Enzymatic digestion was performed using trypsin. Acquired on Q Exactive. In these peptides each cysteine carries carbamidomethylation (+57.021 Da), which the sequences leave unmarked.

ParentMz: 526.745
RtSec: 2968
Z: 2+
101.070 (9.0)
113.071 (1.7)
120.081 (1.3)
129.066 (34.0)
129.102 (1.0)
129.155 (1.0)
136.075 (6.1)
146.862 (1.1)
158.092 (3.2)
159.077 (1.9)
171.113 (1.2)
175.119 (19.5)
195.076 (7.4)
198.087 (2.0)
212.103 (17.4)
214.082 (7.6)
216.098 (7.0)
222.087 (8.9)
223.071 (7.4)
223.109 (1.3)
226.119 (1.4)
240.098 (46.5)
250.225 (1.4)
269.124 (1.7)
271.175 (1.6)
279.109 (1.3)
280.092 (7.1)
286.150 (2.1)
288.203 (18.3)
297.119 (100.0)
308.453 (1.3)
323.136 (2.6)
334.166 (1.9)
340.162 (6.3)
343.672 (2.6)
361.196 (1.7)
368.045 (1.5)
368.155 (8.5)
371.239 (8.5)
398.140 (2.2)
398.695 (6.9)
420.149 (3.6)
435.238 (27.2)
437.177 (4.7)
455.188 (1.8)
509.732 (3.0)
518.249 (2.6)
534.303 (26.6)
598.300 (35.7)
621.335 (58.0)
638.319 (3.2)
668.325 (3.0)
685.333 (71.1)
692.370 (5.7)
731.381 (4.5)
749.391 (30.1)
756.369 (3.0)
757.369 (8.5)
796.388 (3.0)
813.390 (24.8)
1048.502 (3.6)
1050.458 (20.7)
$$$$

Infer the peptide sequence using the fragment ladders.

The precursor has m/z 526.745 and charge 2+, which gives a neutral mass of 1051.475 Da.

The y ladder begins at 19.018 (water plus a proton) and is read from the C-terminus:
y1 175.119: +156.101 = R
y2 288.203: +113.084 = L/I
y3 435.238: +147.035 = M(+15.99)
y4 598.300: +163.062 = Y
y5 685.333: +87.033 = S
y6 756.369: +71.036 = A
y7 813.390: +57.021 = G
MH+ - last y ion: 239.09 = a gap of unknown composition

b-ion ladder, read starting at the N-terminus, from a single proton (1.007):
b? 240.098: +239.091 = a gap of unknown composition
b? 297.119: +57.021 = G
b? 368.155: +71.036 = A
b? 455.188: +87.033 = S

These singly charged ions give only part of the sequence: [gap 239.091]GASYM(ox)LR. L is written for L/I.

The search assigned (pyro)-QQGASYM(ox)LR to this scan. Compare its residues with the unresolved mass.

(pyro)-QQ accounts for the 239.091 gap (calc. 239.091).
The whole peptide comes to 1051.476 Da, against 1051.475 measured.

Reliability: near certain
Peaks accounted for:
m/z 175.119: y1
m/z 288.203: y2
m/z 435.238: y3
m/z 598.300: y4
m/z 685.333: y5
m/z 756.369: y6
m/z 813.390: y7
m/z 240.098: b2
m/z 297.119: b3
m/z 368.155: b4
m/z 455.188: b5
m/z 158.092: y1-NH3
m/z 271.175: y2-NH3
m/z 371.239: y3-CH4SO
m/z 534.303: y4-CH4SO
m/z 621.335: y5-CH4SO
m/z 334.166: y5-H2O++
m/z 692.370: y6-CH4SO
m/z 749.391: y7-CH4SO
m/z 222.087: b2-H2O
m/z 223.071: b2-NH3
m/z 279.109: b3-H2O
m/z 280.092: b3-NH3
m/z 437.177: b5-H2O
m/z 212.103: a2
m/z 269.124: a3
m/z 340.162: a4
m/z 129.066: int(GA)
m/z 159.077: int(AS)
m/z 198.087: int(GAS-H2O)
m/z 216.098: int(GAS)
m/z 398.140: int(SYM(ox))
m/z 101.070: Imm-Q
m/z 136.075: Imm-Y